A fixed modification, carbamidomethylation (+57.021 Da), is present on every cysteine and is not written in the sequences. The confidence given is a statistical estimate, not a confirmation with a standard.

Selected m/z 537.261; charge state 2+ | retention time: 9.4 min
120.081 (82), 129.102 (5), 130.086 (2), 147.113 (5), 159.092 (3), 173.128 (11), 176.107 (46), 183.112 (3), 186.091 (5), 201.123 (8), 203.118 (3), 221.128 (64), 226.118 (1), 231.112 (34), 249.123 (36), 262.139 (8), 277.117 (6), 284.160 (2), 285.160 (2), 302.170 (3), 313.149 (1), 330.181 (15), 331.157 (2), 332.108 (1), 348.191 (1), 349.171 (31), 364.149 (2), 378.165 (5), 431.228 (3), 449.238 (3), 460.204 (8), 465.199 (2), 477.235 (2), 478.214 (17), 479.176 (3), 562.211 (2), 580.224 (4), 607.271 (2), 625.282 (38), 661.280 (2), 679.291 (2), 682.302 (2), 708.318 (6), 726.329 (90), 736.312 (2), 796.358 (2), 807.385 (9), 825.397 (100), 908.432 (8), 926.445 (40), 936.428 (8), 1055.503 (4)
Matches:
* FTVTFESDK: very strong
Molecular formula: C49H72N10O17
Backbone bonds with an ion: 8 of 8
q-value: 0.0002
Stretches of unproven order: none
Explained peaks: 120.081 -> immonium F; 129.102 -> y1-H2O; 130.086 -> y1-NH3; 147.113 -> y1; 173.128 -> TV-CO internal; 183.112 -> TV-H2O internal; 201.123 -> TV internal; 221.128 -> a2; 231.112 -> b2-H2O; 249.123 -> b2; 262.139 -> y2; 277.117 -> FE internal; 284.160 -> TVT-H2O internal; 302.170 -> TVT internal; 330.181 -> b3-H2O; 331.157 -> y3-H2O; 332.108 -> ESD internal; 348.191 -> b3; 349.171 -> y3; 364.149 -> FES internal; 378.165 -> TFE internal; 431.228 -> b4-H2O; 449.238 -> b4; 460.204 -> y4-H2O; 465.199 -> TFES internal; 477.235 -> VTFE internal; 478.214 -> y4; 479.176 -> FESD internal; 607.271 -> y5-H2O; 625.282 -> y5; 708.318 -> y6-H2O; 726.329 -> y6; 807.385 -> y7-H2O; 825.397 -> y7; 908.432 -> y8-H2O; 926.445 -> y8

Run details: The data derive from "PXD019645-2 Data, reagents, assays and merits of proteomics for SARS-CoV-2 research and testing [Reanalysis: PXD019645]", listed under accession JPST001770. Proteins were proteolysed with trypsin. Mass spectrometer: Orbitrap Fusion Lumos.